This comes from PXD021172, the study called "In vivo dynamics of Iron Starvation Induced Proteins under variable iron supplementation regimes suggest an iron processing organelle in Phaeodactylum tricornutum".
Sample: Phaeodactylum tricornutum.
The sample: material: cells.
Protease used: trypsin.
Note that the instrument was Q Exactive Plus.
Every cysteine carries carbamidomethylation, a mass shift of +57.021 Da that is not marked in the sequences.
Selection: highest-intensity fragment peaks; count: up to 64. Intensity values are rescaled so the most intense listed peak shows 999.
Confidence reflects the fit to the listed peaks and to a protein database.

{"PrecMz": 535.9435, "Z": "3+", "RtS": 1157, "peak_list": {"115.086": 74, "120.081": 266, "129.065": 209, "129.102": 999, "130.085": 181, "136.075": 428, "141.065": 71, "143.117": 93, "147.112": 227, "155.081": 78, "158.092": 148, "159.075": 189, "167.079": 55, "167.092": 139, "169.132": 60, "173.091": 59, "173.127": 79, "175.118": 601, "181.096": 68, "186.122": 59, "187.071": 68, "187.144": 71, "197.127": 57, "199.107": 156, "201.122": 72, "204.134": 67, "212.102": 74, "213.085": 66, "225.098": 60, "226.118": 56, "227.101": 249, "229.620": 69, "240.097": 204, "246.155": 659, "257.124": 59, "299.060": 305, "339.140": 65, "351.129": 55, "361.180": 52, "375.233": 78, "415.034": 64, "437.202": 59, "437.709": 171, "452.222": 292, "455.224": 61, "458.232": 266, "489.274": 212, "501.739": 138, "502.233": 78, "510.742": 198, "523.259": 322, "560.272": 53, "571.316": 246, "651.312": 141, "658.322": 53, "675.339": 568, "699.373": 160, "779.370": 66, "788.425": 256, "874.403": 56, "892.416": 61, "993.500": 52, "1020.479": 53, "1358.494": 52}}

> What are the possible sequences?
HSNLAQQQQLPDAR
Estimated confidence: near certain

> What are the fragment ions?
[(246.155, "y2"), (175.118, "y1"), (523.259, "b5"), (452.222, "b4"), (458.232, "y4"), (571.316, "y5"), (699.373, "y6"), (158.092, "y1-NH3"), (651.312, "b6"), (229.620, "y4²⁺"), (181.096, "y3²⁺"), (779.370, "b7"), (339.140, "b3"), (225.098, "b2"), (361.180, "y3")]

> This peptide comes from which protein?
Suppressor of forked domain-containing protein (PHATRDRAFT_45697, B7FYK1), residues 296 to 309.

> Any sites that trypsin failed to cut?
No missed cleavages.